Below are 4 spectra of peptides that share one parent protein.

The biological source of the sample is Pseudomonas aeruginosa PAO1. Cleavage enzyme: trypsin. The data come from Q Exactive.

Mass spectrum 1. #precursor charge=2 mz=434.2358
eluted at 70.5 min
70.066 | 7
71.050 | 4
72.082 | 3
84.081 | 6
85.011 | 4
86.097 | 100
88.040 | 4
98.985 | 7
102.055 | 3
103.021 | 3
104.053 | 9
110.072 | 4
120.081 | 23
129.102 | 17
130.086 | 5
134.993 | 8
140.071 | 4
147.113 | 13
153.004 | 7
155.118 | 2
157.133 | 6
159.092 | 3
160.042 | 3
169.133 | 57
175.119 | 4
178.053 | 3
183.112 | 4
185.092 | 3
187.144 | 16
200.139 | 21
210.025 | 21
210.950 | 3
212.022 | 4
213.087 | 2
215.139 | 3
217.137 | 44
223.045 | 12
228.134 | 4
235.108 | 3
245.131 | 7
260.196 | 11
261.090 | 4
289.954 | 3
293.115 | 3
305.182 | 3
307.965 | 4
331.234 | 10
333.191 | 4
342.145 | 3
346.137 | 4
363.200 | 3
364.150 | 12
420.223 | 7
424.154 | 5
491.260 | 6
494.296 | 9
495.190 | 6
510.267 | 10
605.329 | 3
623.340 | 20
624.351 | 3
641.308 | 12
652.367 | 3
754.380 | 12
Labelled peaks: 84.081 immonium K-NH3, 86.097 immonium L/I, 102.055 immonium E, 104.053 immonium M, 129.102 y1-H2O, 130.086 y1-NH3, 147.113 y1, 217.137 a2, 245.131 b2, 260.196 y2, 331.234 y3, 346.137 internal EYA-H2O, 364.150 internal EYA, 424.154 internal MEY, 494.296 y4, 495.190 internal MEYA, 605.329 y5-H2O, 623.340 y5, 754.380 y6
Proposed sequence: LMEYALK
Estimated probability: 99%

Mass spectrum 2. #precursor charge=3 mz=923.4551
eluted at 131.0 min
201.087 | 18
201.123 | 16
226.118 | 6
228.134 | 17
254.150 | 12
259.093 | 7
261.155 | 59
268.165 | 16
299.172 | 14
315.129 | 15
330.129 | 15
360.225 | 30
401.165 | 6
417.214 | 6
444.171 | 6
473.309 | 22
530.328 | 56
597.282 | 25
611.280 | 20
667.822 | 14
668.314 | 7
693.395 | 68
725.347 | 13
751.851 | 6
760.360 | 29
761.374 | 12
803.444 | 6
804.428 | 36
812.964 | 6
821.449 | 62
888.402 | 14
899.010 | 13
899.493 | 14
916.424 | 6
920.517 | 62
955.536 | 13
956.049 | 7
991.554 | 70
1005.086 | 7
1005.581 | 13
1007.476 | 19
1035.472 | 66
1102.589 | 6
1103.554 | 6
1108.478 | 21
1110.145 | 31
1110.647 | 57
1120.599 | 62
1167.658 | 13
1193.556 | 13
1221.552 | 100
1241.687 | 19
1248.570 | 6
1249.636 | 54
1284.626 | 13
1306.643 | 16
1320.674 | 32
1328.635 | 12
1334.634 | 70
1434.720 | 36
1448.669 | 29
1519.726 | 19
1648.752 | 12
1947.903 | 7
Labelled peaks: 201.087 internal AE, 201.123 b2, 228.134 internal LN, 254.150 b3-H2O, 259.093 internal EE, 261.155 y2, 299.172 internal LNA, 315.129 internal NAE, 330.129 internal AEE, 360.225 y3, 401.165 internal AEEA, 444.171 internal NAEE, 473.309 y4, 530.328 y5, 611.280 b10^2, 667.822 b11^2, 693.395 y6, 751.851 b13-NH3^2, 760.360 b13^2, 804.428 y7-NH3, 821.449 y7, 888.402 b8, 920.517 y8, 991.554 y9, 1007.476 a9, 1035.472 b9, 1102.589 y10-H2O, 1120.599 y10, 1193.556 a10, 1221.552 b10, 1249.636 y11, 1284.626 y22^2, 1306.643 a11, 1320.674 y12, 1334.634 b11, 1434.720 y13, 1448.669 b12, 1519.726 b13, 1648.752 b14, 1947.903 b17
Proposed sequence: ISADTERDFWLNAEEAVQYGLVNK
Estimated probability: 99%

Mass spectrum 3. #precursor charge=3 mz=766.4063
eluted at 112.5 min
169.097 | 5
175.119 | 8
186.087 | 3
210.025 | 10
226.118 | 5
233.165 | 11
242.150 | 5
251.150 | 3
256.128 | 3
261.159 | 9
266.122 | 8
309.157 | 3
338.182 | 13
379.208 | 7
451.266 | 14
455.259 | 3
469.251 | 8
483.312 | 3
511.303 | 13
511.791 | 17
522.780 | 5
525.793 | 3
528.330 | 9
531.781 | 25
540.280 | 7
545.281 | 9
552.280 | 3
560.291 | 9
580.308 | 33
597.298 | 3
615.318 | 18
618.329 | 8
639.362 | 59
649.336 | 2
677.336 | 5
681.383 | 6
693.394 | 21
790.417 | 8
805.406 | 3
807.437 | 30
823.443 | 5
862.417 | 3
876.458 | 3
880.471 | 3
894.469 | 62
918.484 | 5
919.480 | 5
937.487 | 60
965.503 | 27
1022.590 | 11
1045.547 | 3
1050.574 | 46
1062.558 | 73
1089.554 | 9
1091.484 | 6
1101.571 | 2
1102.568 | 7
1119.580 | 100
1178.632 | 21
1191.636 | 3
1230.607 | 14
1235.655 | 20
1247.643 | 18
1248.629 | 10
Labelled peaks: 169.097 internal PA, 175.119 y1, 186.087 internal QG, 226.118 internal QP, 233.165 a2, 242.150 internal IQ, 251.150 internal LH, 256.128 internal PAS, 261.159 b2, 338.182 y2, 379.208 internal LHQ, 451.266 y3, 469.251 b9^2, 483.312 a4, 511.303 b4, 522.780 y9-H2O^2, 525.793 b10^2, 531.781 y9^2, 540.280 internal PSGGIQ, 560.291 y10^2, 580.308 y4, 615.318 y11-H2O^2, 618.329 b12^2, 639.362 b5, 693.394 y5, 790.417 y6-NH3, 807.437 y6, 823.443 b7, 876.458 y7-H2O, 880.471 b8, 894.469 y7, 919.480 b9-H2O, 937.487 b9, 965.503 y8, 1050.574 b10, 1062.558 y9, 1101.571 y10-H2O, 1119.580 y10, 1178.632 b11, 1230.607 y11-NH3, 1235.655 b12, 1247.643 y11
Proposed sequence: FLLHQPSGGIQGPASNIEIYR
Estimated probability: 99%

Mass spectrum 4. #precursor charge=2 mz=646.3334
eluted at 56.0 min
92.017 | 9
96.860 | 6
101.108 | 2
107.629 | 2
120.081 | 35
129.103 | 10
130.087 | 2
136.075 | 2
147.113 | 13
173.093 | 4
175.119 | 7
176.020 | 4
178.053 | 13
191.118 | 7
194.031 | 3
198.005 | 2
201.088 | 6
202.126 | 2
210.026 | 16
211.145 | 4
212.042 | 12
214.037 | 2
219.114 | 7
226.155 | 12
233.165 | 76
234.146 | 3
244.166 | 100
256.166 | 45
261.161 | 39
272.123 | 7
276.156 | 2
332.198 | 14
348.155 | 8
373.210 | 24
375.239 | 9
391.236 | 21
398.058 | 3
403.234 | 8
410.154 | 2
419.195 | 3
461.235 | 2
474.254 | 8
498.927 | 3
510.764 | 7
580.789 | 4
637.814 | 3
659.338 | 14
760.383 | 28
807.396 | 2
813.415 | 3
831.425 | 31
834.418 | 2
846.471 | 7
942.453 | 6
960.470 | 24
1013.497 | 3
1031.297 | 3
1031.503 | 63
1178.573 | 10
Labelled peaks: 101.108 immonium K, 120.081 immonium F, 129.103 y1-H2O, 130.087 y1-NH3, 147.113 y1, 173.093 internal AT, 191.118 internal FA-CO, 201.088 internal AE, 219.114 internal FA, 233.165 a2, 261.161 b2, 272.123 internal AEA, 276.156 y2, 332.198 b3, 348.155 internal FAE, 373.210 y3, 419.195 internal FAEA, 461.235 b4, 474.254 y4, 580.789 y11-H2O^2, 637.814 precursor-NH3^2, 659.338 y6, 760.383 y7, 813.415 y8-H2O, 831.425 y8, 942.453 y9-H2O, 960.470 y9, 1013.497 y10-H2O, 1031.503 y10, 1178.573 y11
Proposed sequence: IFAEATGQTPEK
Estimated probability: 99%

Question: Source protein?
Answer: ATP-dependent Clp protease proteolytic subunit 2 (clpP2, Q9HYR9).

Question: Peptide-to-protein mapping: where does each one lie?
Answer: LMEYALK (21-27), FLLHQPSGGIQGPASNIEIYR (120-140), IFAEATGQTPEK (153-164), ISADTERDFWLNAEEAVQYGLVNK (165-188).

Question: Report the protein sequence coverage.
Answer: Coverage by residue: 64 of 201 (32%).